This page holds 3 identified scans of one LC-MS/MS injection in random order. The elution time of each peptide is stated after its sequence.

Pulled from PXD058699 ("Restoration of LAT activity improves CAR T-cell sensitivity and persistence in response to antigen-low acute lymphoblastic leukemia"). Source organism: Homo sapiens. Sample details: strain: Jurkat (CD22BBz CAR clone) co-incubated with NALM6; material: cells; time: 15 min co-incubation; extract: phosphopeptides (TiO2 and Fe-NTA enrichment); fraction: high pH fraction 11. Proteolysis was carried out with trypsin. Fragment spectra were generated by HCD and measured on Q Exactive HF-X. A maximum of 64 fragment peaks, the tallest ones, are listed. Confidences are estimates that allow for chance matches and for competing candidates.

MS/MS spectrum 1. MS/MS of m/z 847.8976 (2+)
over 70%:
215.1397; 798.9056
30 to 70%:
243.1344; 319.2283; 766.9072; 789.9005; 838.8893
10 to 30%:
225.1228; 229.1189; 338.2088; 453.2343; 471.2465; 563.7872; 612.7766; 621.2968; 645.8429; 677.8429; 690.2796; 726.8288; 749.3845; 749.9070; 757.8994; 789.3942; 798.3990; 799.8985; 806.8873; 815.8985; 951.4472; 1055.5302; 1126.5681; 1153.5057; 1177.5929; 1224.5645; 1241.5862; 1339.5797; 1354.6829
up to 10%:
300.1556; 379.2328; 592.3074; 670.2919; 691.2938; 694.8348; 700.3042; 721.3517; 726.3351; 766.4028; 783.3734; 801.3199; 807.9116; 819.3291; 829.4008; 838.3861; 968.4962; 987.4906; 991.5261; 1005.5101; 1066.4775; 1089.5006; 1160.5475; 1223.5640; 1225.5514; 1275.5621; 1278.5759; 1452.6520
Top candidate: EIIDASDK[Label:2H(4)]EGM[Oxidation]S[Phospho]PAK[Label:2H(4)] - 99%
Ion assignments:
- 215.1397: a2
- 225.1228: b2-H2O
- 229.1189: internal-ID
- 243.1344: b2
- 300.1556: internal-IDA
- 319.2283: y3
- 338.2088: b3-H2O
- 453.2343: b4-H2O
- 471.2465: b4
- 563.7872: y11-H3PO4++
- 592.3074: y6-H3PO4
- 612.7766: y11++
- 621.2968: y12-H3PO4++
- 670.2919: y12++
- 677.8429: y13-H3PO4++
- 690.2796: y6
- 694.8348: y13-CH4SO++
- 721.3517: y7-H3PO4
- 726.3351: b7-H2O
- 726.8288: y13++
- 783.3734: y14++
- 798.9056: precursor-H3PO4++
- 801.3199: y7-H2O
- 815.8985: precursor-CH4SO++
- 819.3291: y7
- 838.8893: precursor-H2O++
- 951.4472: y8
- 968.4962: y9-H3PO4
- 987.4906: b9-H2O
- 1005.5101: b9
- 1055.5302: y10-H3PO4
- 1066.4775: y9
- 1126.5681: y11-H3PO4
- 1153.5057: y10
- 1160.5475: y11-CH4SO
- 1241.5862: y12-H3PO4
- 1278.5759: b12-H3PO4
- 1339.5797: y12
- 1354.6829: y13-H3PO4
- 1452.6520: y13
tR = 37.7 min

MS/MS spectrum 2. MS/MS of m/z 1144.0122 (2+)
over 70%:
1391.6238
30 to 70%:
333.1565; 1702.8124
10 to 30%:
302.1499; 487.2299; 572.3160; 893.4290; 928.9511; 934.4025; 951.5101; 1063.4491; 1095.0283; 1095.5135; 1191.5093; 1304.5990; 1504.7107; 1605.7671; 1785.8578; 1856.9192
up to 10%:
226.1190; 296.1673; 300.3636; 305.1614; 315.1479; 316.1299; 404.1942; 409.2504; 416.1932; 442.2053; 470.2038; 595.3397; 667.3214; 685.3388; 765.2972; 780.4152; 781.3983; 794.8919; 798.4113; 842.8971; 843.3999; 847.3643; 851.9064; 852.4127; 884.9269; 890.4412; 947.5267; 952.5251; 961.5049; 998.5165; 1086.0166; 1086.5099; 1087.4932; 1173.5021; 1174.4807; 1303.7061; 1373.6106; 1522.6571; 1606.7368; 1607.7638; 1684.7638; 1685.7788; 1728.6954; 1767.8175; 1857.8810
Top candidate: NAFAT[Phospho]PTISLQESC[Carbamidomethyl]DYLDR[Label:13C(6)] - 99%
Ion assignments:
- 296.1673: y2
- 305.1614: a3
- 315.1479: b3-H2O
- 316.1299: b3-NH3
- 333.1565: b3
- 404.1942: b4
- 409.2504: y3
- 487.2299: b5-H3PO4
- 572.3160: y4
- 685.3388: b7-H3PO4
- 765.2972: b7-H2O
- 798.4113: b8-H3PO4
- 842.8971: y14-H2O++
- 843.3999: y14-NH3++
- 851.9064: y14++
- 852.4127: y14++ iso1
- 893.4290: y15-H3PO4++
- 928.9511: y16-H3PO4++
- 934.4025: y7
- 1063.4491: y8
- 1095.0283: precursor-H3PO4++
- 1173.5021: y9-H2O
- 1174.4807: y9-NH3
- 1191.5093: y9
- 1304.5990: y10
- 1373.6106: y11-H2O
- 1391.6238: y11
- 1504.7107: y12
- 1605.7671: y13
- 1685.7788: y14-NH3
- 1702.8124: y14
- 1785.8578: y15-H3PO4
tR = 106.9 min

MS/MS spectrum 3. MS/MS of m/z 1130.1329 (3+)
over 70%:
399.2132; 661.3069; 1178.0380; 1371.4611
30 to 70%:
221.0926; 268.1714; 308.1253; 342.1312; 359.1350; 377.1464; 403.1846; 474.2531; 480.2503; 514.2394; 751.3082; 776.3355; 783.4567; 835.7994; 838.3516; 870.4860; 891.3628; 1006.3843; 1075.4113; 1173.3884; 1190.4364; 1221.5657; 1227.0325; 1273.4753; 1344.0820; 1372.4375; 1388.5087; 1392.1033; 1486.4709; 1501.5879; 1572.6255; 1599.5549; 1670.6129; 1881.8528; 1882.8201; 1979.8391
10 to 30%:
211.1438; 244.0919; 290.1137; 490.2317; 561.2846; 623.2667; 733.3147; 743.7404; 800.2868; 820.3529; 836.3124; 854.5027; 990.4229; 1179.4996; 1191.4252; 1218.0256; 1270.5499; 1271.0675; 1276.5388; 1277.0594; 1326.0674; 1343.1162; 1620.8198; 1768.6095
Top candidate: GYSSLDQSPDEK[Label:2H(4)]PLVALDT[Phospho]DS[Phospho]DDDFDMSR[Label:13C(6)] - 99%
Ion assignments:
- 211.1438: internal-PL
- 221.0926: b2
- 244.0919: internal-DQ
- 268.1714: y2
- 290.1137: b3-H2O
- 308.1253: b3
- 342.1312: internal-PDE
- 377.1464: b4-H2O
- 399.2132: y3
- 403.1846: internal-SSLD
- 474.2531: internal-PDEK[Label:2H(4)]
- 490.2317: b5-H2O
- 514.2394: y4
- 623.2667: b6
- 661.3069: y5
- 733.3147: b7-H2O
- 743.7404: y12-H3PO4++
- 776.3355: y6
- 800.2868: y13-H3PO4++
- 820.3529: b8-H2O
- 835.7994: y14-H3PO4++
- 838.3516: b8
- 891.3628: y7
- 1006.3843: y8
- 1075.4113: y9-H3PO4
- 1173.3884: y9
- 1190.4364: y10-H3PO4
- 1227.0325: y21-H3PO4++
- 1270.5499: y22-H3PO4++
- 1371.4611: y11-H3PO4
- 1392.1033: y24-H3PO4++
- 1486.4709: y12-H3PO4
- 1599.5549: y13-H3PO4
- 1620.8198: b15
- 1670.6129: y14-H3PO4
tR = 109.6 min